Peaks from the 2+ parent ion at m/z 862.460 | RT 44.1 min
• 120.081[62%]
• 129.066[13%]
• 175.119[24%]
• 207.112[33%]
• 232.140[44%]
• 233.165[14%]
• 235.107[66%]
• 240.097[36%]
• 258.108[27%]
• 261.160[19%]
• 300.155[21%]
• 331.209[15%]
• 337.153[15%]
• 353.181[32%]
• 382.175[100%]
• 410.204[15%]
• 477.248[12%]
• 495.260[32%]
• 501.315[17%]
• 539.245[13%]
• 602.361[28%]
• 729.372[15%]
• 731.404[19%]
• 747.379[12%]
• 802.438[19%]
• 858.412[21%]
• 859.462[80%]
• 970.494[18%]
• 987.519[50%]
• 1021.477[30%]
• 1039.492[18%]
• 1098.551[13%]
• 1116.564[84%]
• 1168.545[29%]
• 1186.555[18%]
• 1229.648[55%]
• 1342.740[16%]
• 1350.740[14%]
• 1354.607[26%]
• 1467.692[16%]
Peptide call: SFFLLEQGAETGLVGR
ID confidence: very likely
PTMs: none; Chemical formula: C78H122N20O24; Calculated mass: 1722.8941 Da; Protein's organism: Homo sapiens; Order not fixed by the main ion series: S1-F2, G12-L13
Fragment matches:
ion	m/z
b3	382.18
y11	1116.56
y9	859.46
b2	235.11
immonium F	120.08
y12	1229.65
y10	987.52
y2	232.14
int. EQ-H2O	240.10
a2	207.11
b4	495.26
y6	602.36
int. EQ	258.11
y1	175.12
y8	802.44
y7	731.40
int. FL	261.16
y10-NH3	970.49
y5	501.32
y13	1342.74
y3	331.21
int. FL-CO	233.17
int. GA	129.07
y11-H2O	1098.55
b4-H2O	477.25

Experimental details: In terms of species, the sample is from Homo sapiens. Conditions of this sample: material: urine; clinical group: healthy; extract: protein fraction (ultrafiltration retentate, digested); fraction: fraction 3-5; method: LC-MS/MS, Q Exactive. The experiment used HCD for fragmentation.